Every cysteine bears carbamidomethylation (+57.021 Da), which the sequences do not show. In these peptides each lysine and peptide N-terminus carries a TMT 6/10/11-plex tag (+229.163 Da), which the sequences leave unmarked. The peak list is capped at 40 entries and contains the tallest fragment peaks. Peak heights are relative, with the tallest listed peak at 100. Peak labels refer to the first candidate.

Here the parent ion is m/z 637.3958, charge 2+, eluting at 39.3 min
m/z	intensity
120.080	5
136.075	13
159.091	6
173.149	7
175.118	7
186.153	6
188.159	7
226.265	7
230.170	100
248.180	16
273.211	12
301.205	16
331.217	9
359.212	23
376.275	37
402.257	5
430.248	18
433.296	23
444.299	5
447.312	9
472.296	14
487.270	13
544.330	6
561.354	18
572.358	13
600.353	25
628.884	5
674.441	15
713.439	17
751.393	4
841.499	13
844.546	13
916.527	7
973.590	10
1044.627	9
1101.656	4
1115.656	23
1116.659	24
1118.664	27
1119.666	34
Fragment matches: intact tag 230.170, y1 376.275, b4 600.353, y2 433.296, y3 561.354, b2 430.248, b5 713.439, b1 301.205, y4 674.441, a4 572.358, b6 841.499, b3 487.270, y6 844.546, a1 273.211, y7 973.590, y3-NH3 544.330, a2 402.257, precursor-NH3^2 628.884
Sequence: AEGLLQGK
P(correct): 99%
Other possibilities: n/a
Modified residues: only the fixed ones
Calculated monoisotopic mass: 1272.7807 Da
Precursor error: -2.9 ppm
Explained intensity: 57%
Backbone bonds with an ion: 7 of 7
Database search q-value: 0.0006
From protein: Poly [ADP-ribose] polymerase 2 (PARP2, Q9UGN5)
Position in protein: 505-512
Organism: Homo sapiens
Observed mass: 1272.777 Da

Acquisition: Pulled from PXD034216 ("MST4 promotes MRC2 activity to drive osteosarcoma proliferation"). Derived from Homo sapiens. Sample details: strain: SaOS-2; material: osteosarcoma cells; tmt mix: MST4 overexpression and empty vector control, three replicates each. Proteolytic enzyme: trypsin. Instrument: Orbitrap Fusion (fragmentation by HCD).